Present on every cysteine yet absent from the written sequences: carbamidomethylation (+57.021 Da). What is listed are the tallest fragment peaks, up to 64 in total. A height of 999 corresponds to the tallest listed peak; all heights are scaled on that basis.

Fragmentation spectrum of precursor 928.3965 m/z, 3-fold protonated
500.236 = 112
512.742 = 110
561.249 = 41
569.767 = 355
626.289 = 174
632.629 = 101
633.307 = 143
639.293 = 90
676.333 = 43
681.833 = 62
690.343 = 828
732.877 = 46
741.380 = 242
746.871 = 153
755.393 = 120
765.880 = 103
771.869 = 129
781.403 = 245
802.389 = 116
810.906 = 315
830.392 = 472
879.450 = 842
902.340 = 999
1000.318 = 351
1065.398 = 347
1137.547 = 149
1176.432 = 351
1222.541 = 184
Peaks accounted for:
internal-PQHH 500.236
b12++ 633.307
internal-PPMAQN 639.293
b13-NH3++ 681.833
b13++ 690.343
b7 741.380
b14++ 746.871
b15-NH3++ 802.389
b15++ 810.906
y8-H3PO4 902.340
y8 1000.318
y9-H3PO4 1065.398
b11 1137.547
y21-H3PO4++ 1222.541
Peptide: AGIPQHHPPMAQNLQYPDDS[Phospho]DDEK
Reliability: 0.90
Modified residues: phosphorylation on S20 | Monoisotopic mass: 2782.1694 Da | Precursor error: -0.6 ppm | Protein: Nectin-1 (NECTIN1, Q15223) | Position in protein: 403-426 | Residues the ladder does not order: A1-H7, P8-A11, P17-K24

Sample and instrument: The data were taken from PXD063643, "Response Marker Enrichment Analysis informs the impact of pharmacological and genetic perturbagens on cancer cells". The sample material stems from Homo sapiens. The sample: strain: HL-60; material: acute myeloid leukaemia cell line cells; health: acute myeloid leukaemia; extract: phosphopeptide enrichment (TiO2). enzyme=trypsin. The mass spectrometer used for acquisition was Q Exactive.